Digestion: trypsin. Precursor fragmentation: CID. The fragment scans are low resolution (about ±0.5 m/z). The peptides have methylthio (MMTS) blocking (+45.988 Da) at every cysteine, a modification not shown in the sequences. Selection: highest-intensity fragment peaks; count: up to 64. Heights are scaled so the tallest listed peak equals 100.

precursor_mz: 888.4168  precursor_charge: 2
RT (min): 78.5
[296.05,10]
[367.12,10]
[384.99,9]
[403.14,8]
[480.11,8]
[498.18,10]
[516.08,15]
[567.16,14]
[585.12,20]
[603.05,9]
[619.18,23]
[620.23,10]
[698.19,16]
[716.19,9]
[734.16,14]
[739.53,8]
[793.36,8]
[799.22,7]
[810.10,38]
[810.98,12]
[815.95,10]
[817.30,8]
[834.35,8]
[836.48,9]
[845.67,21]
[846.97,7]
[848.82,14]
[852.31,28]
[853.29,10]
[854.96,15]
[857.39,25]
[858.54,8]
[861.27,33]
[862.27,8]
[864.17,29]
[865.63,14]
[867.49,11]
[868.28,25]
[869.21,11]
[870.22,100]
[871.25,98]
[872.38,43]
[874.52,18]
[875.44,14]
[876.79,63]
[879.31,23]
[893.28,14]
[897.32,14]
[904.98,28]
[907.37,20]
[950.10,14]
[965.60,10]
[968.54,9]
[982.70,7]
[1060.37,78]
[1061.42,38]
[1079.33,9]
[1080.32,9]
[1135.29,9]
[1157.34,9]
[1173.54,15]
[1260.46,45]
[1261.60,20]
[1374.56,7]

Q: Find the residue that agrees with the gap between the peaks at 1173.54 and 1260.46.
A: The difference is 86.92, which corresponds to serine (S), residue mass 87.03.

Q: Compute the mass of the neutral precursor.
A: Neutral mass = 2 × (m/z − 1.00728) = 1774.819 Da.

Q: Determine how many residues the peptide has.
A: Number of residues: 15.

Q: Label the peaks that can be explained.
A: y2 = 296.05, b4-H2O = 384.99, b4 = 403.14, b5-H2O = 498.18, b5 = 516.08, b6-H2O = 585.12, b6 = 603.05, y5 = 619.18, y5 isotope = 620.23, b7-H2O = 698.19, b7 = 716.19, y6 = 734.16, b8-H2O = 861.27, b8-H2O isotope = 862.27, y7 = 897.32, y8 = 1060.37, y8 isotope = 1061.42, b10 = 1157.34, y9 = 1173.54, y10 = 1260.46, y10 isotope = 1261.60

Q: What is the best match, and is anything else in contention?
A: EGSEISIYYDPLICK
Probability: 99%
Close rivals: n/a

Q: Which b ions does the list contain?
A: b4, b5, b6, b7 and b10.

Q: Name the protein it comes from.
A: Propionyl-CoA carboxylase alpha chain, mitochondrial (pcca-1, Q19842, Caenorhabditis elegans), residues 423 to 437.